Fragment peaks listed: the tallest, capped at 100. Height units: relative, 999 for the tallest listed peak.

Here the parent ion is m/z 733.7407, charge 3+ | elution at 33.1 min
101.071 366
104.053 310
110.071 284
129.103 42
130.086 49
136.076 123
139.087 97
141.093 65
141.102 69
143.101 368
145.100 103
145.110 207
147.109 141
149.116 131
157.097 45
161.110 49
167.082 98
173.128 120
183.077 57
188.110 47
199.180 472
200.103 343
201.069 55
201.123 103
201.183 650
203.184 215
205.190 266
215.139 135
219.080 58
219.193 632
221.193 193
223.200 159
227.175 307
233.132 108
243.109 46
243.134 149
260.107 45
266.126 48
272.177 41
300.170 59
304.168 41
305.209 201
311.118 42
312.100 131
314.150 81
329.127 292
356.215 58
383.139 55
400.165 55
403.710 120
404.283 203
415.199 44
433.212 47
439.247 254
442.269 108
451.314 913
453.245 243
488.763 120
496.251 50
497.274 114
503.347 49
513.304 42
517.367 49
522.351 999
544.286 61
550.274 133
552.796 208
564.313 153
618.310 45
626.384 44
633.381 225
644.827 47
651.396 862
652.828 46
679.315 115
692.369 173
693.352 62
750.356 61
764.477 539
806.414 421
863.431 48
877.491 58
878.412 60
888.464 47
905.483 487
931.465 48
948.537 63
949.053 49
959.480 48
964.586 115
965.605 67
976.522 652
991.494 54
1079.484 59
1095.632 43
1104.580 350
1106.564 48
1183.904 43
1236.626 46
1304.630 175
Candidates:
1. ILEAHQNVAQMSLIEAK[iTRAQ8plex] (very strong)
Calculated mass: 2198.2036 Da
Error: -1.5 ppm
Stretches of unproven order: A4-H5, S12-L13
Matched peaks:
- 451.31: y1+
- 522.35: y2+
- 651.40: y3+
- 764.48: y4+
- 964.59: y6+
- 1095.63: y7+
- 227.18: b2+
- 356.22: b3+
- 564.31: b5+
- 692.37: b6+
- 806.41: b7+
- 403.71: b7++
- 905.48: b8+
- 453.25: b8++
- 976.52: b9+
- 488.76: b9++
- 1104.58: b10+
- 552.80: b10++
- 618.31: b11++
- 633.38: y3-H2O+
- 888.46: b8-NH3+
- 959.48: b9-NH3+
- 544.29: b10-NH3++
- 1304.63: b12-H2O+
- 652.83: b12-H2O++
- 199.18: a2+
- 877.49: a8+
- 173.13: internal SL-CO
- 200.10: internal AQ
- 201.07: internal MS-H2O
- 201.12: internal SL
- 215.14: internal LE-CO
- 219.08: internal MS
- 243.11: internal QN
- 243.13: internal LE
- 260.11: internal QM
- 266.13: internal HQ
- 101.07: imm Q
- 104.05: imm M
- 110.07: imm H
- 305.21: whole tag

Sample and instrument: The enzyme used for digestion was trypsin. Acquisition was done on Q Exactive.